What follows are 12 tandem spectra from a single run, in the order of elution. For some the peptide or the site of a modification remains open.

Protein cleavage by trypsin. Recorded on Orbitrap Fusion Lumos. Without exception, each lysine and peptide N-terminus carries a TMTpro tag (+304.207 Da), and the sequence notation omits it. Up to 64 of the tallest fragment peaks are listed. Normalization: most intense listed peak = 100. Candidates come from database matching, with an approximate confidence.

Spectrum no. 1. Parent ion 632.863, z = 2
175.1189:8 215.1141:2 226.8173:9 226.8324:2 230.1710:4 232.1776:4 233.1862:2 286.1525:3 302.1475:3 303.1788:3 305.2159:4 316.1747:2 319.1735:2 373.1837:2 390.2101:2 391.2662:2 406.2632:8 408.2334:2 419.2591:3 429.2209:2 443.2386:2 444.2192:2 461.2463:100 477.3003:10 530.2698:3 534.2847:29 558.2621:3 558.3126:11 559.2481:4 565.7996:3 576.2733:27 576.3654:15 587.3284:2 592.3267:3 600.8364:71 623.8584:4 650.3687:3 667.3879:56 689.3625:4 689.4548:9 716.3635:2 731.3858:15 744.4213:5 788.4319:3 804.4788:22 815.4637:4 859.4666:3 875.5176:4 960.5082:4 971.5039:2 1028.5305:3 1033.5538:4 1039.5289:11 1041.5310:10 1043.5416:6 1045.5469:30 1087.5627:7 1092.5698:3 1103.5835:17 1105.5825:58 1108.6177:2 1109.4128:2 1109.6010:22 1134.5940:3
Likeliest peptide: LASLDASQR
Confidence: 0.65
Ion assignments: 175.1189 (y1) | 303.1788 (y2) | 390.2101 (y3) | 461.2463 (y4) | 576.2733 (y5) | 689.3625 (y6) | 576.3654 (b3) | 689.4548 (b4) | 804.4788 (b5) | 875.5176 (b6) | 286.1525 (y2-NH3) | 373.1837 (y3-NH3) | 443.2386 (y4-H2O) | 444.2192 (y4-NH3) | 558.2621 (y5-H2O) | 559.2481 (y5-NH3) | 623.8584 (parent-H2O++) | 305.2159 (cleaved tag)

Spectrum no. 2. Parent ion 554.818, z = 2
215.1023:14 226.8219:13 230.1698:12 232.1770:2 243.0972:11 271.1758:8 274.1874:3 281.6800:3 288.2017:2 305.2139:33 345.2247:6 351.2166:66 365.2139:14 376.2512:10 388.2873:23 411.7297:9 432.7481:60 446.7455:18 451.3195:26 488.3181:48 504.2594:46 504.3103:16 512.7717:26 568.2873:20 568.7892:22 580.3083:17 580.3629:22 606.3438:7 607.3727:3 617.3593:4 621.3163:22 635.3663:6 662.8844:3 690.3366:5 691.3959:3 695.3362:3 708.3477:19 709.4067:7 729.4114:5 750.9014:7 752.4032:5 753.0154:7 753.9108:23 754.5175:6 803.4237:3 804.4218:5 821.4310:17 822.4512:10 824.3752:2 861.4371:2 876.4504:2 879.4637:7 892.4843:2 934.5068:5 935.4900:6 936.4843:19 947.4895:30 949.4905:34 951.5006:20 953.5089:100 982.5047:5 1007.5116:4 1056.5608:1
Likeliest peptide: SNDSLLR
Confidence: 0.50
Ion assignments: 288.2017 (y2) | 488.3181 (y4) | 621.3163 (b3) | 708.3477 (b4) | 821.4310 (b5) | 934.5068 (b6) | 271.1758 (y2-NH3) | 690.3366 (b4-H2O) | 803.4237 (b5-H2O) | 305.2139 (cleaved tag)

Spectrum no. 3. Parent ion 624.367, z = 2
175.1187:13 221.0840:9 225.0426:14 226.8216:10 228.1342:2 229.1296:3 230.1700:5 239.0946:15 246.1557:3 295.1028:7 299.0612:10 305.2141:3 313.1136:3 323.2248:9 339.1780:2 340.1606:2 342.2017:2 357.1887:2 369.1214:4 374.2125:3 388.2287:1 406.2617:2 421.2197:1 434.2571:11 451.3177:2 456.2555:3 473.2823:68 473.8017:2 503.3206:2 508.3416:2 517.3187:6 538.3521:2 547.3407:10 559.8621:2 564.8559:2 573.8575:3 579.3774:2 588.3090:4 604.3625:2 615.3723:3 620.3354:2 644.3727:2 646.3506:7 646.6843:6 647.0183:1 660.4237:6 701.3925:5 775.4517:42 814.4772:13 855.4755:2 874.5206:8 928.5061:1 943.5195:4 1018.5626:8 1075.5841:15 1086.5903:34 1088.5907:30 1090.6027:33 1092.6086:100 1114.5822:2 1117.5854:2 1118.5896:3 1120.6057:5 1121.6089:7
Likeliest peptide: EILDVQAR
Confidence: 0.95
Ion assignments: 175.1187 (y1) | 246.1557 (y2) | 374.2125 (y3) | 473.2823 (y4) | 588.3090 (y5) | 701.3925 (y6) | 814.4772 (y7) | 434.2571 (b1) | 547.3407 (b2) | 660.4237 (b3) | 775.4517 (b4) | 874.5206 (b5) | 229.1296 (y2-NH3) | 357.1887 (y3-NH3) | 456.2555 (y4-NH3) | 406.2617 (a1) | 342.2017 (ILD internal) | 305.2141 (cleaved tag)

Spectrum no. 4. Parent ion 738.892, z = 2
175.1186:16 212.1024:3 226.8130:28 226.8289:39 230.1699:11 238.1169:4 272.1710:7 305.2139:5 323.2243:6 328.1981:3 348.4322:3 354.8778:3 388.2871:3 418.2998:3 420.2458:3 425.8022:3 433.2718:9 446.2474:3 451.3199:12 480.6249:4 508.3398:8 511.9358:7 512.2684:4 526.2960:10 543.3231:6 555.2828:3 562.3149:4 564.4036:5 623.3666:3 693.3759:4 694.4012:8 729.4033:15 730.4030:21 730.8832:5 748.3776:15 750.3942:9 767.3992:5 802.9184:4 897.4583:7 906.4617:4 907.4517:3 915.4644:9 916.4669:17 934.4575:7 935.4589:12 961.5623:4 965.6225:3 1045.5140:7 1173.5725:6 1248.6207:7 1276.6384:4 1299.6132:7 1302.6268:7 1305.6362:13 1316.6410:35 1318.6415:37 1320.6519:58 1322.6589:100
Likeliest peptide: QEGEWPTGLR
Confidence: 0.80
Ion assignments: 175.1186 (y1) | 543.3231 (y5) | 729.4033 (y6) | 915.4644 (y8) | 433.2718 (b1) | 562.3149 (b2) | 748.3776 (b4) | 934.4575 (b5) | 328.1981 (y3-NH3) | 526.2960 (y5-NH3) | 897.4583 (y8-H2O) | 906.4617 (a5) | 305.2139 (cleaved tag)
Likely co-fragmented peptide: VDSSGFQTEPVAADGK (3+, m/z 739.39): 451.3199 (y1) | 508.3398 (y2) | 623.3666 (y3) | 693.3759 (b4) | 694.4012 (y4) | 750.3942 (b5) | 961.5623 (y7)

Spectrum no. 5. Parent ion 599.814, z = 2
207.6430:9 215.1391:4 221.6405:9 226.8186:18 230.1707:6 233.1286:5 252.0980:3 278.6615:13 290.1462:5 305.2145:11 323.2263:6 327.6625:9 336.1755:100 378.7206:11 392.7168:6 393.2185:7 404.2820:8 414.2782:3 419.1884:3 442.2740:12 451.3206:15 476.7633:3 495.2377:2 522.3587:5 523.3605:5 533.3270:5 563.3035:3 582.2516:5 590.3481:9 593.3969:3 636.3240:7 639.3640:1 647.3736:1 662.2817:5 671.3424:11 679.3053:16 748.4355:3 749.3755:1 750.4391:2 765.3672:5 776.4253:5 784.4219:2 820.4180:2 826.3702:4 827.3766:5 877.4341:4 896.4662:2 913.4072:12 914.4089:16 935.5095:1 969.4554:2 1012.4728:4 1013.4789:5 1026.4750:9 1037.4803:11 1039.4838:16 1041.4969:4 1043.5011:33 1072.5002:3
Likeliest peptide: EEWAGFR
Confidence: 0.75
Ion assignments: 636.3240 (y5) | 765.3672 (y6) | 563.3035 (b2) | 749.3755 (b3) | 820.4180 (b4) | 877.4341 (b5) | 305.2145 (cleaved tag)
Likely co-fragmented peptide: HNDLVSFPYEDR (3+, m/z 599.30): 290.1462 (y2) | 419.1884 (y3) | 582.2516 (y4) | 671.3424 (b3) | 679.3053 (y5) | 784.4219 (b4) | 826.3702 (y6) | 913.4072 (y7) | 1012.4728 (y8)

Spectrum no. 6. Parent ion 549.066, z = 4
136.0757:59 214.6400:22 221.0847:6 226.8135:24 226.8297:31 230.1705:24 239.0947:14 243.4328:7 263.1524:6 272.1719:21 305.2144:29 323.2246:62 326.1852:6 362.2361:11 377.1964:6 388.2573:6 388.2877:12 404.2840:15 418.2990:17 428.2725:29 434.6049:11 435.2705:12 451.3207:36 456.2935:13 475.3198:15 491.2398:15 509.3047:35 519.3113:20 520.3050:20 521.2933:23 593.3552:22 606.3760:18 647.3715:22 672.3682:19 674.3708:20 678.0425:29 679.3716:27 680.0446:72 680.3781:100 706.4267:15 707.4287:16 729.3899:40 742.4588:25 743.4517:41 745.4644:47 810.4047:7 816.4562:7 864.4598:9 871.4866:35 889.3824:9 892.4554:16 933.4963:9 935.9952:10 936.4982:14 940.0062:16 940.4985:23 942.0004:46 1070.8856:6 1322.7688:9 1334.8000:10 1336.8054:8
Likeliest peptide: FGYGYVNLKDRPR
Confidence: 0.90
Ion assignments: 272.1719 (y2) | 428.2725 (y3) | 214.6400 (y3++) | 434.6049 (y8+++) | 871.4866 (y12++) | 509.3047 (b2) | 672.3682 (b3) | 729.3899 (b4) | 892.4554 (b5) | 593.3552 (y7-NH3++) | 864.4598 (a5) | 136.0757 (Imm-Y) | 305.2144 (cleaved tag)

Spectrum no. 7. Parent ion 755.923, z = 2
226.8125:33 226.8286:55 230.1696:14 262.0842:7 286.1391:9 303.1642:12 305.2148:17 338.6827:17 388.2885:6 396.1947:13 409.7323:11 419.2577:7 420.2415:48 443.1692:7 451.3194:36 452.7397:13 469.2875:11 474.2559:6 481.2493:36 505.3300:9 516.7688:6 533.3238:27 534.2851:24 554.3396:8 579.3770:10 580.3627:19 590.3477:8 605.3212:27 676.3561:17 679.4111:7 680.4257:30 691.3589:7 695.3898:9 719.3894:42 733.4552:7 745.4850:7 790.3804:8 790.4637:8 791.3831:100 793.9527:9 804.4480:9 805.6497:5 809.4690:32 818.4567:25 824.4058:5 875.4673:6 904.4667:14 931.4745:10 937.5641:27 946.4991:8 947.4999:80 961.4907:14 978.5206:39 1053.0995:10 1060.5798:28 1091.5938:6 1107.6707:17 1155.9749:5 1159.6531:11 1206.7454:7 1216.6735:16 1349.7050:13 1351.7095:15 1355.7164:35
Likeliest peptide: DIPWDEK
Confidence: 0.50
Ion assignments: 451.3194 (y1) | 580.3627 (y2) | 695.3898 (y3) | 978.5206 (y5) | 1091.5938 (y6) | 420.2415 (b1) | 533.3238 (b2) | 931.4745 (b5) | 961.4907 (y5-NH3) | 481.2493 (y5-NH3++) | 505.3300 (a2) | 305.2148 (cleaved tag)

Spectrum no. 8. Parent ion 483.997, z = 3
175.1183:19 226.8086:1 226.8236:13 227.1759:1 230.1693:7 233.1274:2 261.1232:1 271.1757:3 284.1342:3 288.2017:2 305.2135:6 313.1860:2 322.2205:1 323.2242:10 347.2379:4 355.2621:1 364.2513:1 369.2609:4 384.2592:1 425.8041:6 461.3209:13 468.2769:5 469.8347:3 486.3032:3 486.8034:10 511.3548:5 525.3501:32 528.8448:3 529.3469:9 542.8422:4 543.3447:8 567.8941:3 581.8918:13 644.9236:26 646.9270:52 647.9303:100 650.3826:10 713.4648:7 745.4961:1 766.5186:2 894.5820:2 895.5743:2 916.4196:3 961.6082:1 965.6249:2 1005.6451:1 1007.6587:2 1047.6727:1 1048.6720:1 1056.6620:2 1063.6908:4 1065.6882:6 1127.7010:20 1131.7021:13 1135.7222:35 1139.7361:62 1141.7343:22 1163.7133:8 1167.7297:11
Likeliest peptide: KLAQLLR
Confidence: 0.90
Ion assignments: 175.1183 (y1) | 288.2017 (y2) | 529.3469 (y4) | 713.4648 (y6) | 369.2609 (b1++) | 425.8041 (b2++) | 461.3209 (b3++) | 525.3501 (b4++) | 581.8918 (b5++) | 271.1757 (y2-NH3) | 384.2592 (y3-NH3) | 305.2135 (cleaved tag)

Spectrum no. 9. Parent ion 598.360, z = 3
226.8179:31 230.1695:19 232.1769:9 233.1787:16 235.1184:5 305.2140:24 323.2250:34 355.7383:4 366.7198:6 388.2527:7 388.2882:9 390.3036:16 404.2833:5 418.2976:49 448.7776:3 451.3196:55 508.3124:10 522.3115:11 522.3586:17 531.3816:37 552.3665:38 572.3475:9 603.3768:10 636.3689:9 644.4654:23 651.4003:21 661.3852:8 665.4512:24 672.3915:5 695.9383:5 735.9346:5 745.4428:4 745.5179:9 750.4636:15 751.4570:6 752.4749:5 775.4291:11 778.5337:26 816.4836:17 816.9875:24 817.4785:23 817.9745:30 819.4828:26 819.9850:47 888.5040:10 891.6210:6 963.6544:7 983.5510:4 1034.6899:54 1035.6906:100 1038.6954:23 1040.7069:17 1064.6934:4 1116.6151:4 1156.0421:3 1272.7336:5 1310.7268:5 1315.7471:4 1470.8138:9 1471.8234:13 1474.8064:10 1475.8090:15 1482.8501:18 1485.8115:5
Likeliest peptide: LLQESGIPEAK
Confidence: 0.55
Ion assignments: 451.3196 (y1) | 522.3586 (y2) | 651.4003 (y3) | 418.2976 (b1) | 531.3816 (b2) | 1116.6151 (y8-H2O) | 390.3036 (a1) | 305.2140 (cleaved tag)

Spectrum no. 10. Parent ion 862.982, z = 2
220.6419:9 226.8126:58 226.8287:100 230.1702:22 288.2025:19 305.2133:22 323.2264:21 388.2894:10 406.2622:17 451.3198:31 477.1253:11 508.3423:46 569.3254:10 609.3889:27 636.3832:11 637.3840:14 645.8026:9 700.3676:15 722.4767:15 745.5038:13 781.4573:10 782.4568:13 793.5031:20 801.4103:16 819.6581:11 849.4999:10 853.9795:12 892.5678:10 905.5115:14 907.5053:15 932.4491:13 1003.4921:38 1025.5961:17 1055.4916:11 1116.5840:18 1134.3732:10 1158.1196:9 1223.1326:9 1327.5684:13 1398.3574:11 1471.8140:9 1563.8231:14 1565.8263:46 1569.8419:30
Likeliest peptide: TYMTMALTGK
Confidence: 0.99
Ion assignments: 451.3198 (y1) | 508.3423 (y2) | 609.3889 (y3) | 722.4767 (y4) | 793.5031 (y5) | 1025.5961 (y7) | 406.2622 (b1) | 569.3254 (b2) | 700.3676 (b3) | 801.4103 (b4) | 932.4491 (b5) | 1003.4921 (b6) | 1116.5840 (b7) | 853.9795 (parent-H2O++) | 305.2133 (cleaved tag)

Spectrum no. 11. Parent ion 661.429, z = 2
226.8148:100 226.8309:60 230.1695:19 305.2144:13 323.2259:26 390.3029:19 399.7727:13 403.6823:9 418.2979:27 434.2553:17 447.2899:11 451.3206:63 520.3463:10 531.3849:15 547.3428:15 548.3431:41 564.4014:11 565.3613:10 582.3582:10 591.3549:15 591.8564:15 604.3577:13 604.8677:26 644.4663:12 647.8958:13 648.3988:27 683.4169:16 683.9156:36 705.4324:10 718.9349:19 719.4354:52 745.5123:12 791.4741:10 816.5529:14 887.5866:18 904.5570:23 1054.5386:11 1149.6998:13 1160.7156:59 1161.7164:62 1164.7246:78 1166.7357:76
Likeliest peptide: LLLTAALFR
Confidence: 0.90
Ion assignments: 791.4741 (y7) | 904.5570 (y8) | 418.2979 (b1) | 531.3849 (b2) | 644.4663 (b3) | 745.5123 (b4) | 816.5529 (b5) | 887.5866 (b6) | 390.3029 (a1) | 305.2144 (cleaved tag)

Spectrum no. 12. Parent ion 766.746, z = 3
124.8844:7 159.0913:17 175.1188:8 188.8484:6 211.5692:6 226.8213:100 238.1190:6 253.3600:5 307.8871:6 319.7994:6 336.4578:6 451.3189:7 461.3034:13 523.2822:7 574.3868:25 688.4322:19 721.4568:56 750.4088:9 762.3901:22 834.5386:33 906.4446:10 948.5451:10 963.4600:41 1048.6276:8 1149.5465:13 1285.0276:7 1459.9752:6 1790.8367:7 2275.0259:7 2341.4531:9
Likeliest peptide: GVLFLVDTWGGSPFNAASR
Confidence: 0.99
Ion assignments: 175.1188 (y1) | 762.3901 (y7) | 906.4446 (y9) | 963.4600 (y10) | 1149.5465 (y11) | 461.3034 (b2) | 574.3868 (b3) | 721.4568 (b4) | 834.5386 (b5) | 1048.6276 (b7) | 159.0913 (Imm-W)